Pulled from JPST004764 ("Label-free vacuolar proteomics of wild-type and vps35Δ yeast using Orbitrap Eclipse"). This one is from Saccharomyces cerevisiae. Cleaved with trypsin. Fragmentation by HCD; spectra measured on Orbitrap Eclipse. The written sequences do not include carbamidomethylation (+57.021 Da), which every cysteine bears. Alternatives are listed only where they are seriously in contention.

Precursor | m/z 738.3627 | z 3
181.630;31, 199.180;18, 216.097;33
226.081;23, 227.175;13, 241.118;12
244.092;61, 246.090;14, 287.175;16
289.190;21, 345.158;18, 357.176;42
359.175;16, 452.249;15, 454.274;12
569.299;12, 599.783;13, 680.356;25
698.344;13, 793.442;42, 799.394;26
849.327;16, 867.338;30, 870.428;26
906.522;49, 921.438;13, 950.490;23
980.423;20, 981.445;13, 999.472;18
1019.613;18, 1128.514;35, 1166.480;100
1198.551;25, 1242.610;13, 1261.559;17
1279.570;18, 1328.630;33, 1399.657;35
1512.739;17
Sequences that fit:
1) NEIMNVLASLEEATEDGLHK - 99%
Modified residues: none
Monoisotopic mass: 2212.0682 Da
Precursor mass error: -0.9 ppm
Cleavages seen: 12 of 19
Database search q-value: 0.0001
Organism: Saccharomyces cerevisiae
Precursor neutral mass: 2212.066 Da
Order not shown by the fragments: N1-E2, M4-V6, S9-L10, G17-K20
Fragment assignments: 244.09 b2, 357.18 b3, 1128.51 y10, 1399.66 y13, 1328.63 y12, 216.10 a2, 799.39 y7, 870.43 y8, 226.08 b2-H2O, 999.47 y9, 345.16 MNV internal, 1512.74 y14, 359.18 IMN internal, 246.09 MN internal, 698.34 y6, 454.27 y4, 569.30 y5